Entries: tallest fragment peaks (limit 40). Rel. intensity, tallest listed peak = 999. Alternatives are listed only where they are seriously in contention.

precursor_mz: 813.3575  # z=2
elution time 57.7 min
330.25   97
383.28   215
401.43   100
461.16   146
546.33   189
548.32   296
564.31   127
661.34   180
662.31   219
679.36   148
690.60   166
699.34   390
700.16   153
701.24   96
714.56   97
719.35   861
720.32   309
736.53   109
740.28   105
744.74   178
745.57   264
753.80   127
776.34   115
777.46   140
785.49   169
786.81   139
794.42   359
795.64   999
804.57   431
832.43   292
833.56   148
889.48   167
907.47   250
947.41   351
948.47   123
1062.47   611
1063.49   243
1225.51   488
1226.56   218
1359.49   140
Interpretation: LDTAYDDLGNSGHFT
Confidence: very high, 99%
PTMs: none | Chemical formula: C70H100N18O27 | Error: -0.1 ppm | Intensity explained: 72% | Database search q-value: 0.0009 | Protein: Dipeptidyl peptidase 1 (CTSC, P53634) | Position in protein: 71-85 | Taxon: Homo sapiens | Measured neutral mass: 1624.700 Da
Peaks accounted for:
| m/z | ion |
|---|---|
| 330.25 | b_3 |
| 383.28 | b_4-H2O |
| 401.43 | b_4 |
| 461.16 | y_4 |
| 546.33 | b_5-H2O |
| 548.32 | y_5 |
| 564.31 | b_5 |
| 661.34 | b_6-H2O |
| 662.31 | y_6 |
| 679.36 | b_6 |
| 699.34 | y_13(2+) |
| 719.35 | y_7 |
| 720.32 | y_7+i |
| 776.34 | b_7-H2O |
| 794.42 | b_7 |
| 804.57 | prec-H2O(2+) |
| 832.43 | y_8 |
| 833.56 | y_8+i |
| 889.48 | b_8-H2O |
| 907.47 | b_8 |
| 947.41 | y_9 |
| 948.47 | y_9+i |
| 1062.47 | y_10 |
| 1063.49 | y_10+i |
| 1225.51 | y_11 |
| 1226.56 | y_11+i |
| 1359.49 | b_13 |

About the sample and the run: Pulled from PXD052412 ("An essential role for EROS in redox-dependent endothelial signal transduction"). Origin (species): Homo sapiens. Recorded for this sample: strain: HUVEC; material: cells. Digestion: trypsin. Precursors were fragmented using CID; instrument: LTQ Orbitrap Elite. MS2 resolution: low (0.5 m/z tolerance).